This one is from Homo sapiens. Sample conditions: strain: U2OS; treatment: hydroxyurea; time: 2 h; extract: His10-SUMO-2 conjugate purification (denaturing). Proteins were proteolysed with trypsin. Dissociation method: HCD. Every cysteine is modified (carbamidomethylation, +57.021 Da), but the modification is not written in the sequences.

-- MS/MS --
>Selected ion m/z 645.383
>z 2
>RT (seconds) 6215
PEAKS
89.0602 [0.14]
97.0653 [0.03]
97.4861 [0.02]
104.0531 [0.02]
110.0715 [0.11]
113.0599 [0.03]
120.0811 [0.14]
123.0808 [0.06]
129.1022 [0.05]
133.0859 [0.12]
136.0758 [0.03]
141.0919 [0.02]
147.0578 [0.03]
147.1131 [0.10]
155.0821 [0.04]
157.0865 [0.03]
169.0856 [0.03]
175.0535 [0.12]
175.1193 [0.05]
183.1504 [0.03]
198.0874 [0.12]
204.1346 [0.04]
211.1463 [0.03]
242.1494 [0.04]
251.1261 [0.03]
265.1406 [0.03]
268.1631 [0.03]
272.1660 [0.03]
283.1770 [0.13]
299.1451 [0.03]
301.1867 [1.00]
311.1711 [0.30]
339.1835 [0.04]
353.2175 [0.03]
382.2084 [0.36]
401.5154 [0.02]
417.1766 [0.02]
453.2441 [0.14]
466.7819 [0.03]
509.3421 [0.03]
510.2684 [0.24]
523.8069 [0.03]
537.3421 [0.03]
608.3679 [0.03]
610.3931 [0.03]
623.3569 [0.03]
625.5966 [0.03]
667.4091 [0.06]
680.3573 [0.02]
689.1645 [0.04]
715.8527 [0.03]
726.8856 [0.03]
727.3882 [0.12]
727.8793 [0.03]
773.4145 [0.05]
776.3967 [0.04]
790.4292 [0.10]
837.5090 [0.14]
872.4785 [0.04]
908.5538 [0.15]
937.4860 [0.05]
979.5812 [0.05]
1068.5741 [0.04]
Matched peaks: 147.1131 (y1 +K), 204.1346 (y2 +G), 301.1867 (y3 +P), 610.3931 (y6 +PLV), 667.4091 (y7 +G), 837.5090 (y9 +GL), 908.5538 (y10 +A), 979.5812 (y11 +A), 198.0874 (b2 +(+43.01)-GP), 311.1711 (b3 +L), 382.2084 (b4 +A), 453.2441 (b5 +A), 510.2684 (b6 +G), 623.3569 (b7 +L), 129.1022 (y1-H2O), 283.1770 (a3), 155.0821 (internal GP), 242.1494 (internal AGL), 268.1631 (internal LGP), 353.2175 (internal PLAA)
Assignment: (+43.01)-GPLAAGLGPLVPGK - very high, 99%
Modified residues: carbamylation on the N-terminus
Molecular formula: C59H100N16O16
Calculated monoisotopic mass: 1288.7503 Da
Share of listed intensity explained: 60%
Bonds covered: 10 of 13
From protein: Transcription factor MafG (MAFG, O15525)
Neutral mass: 1288.751 Da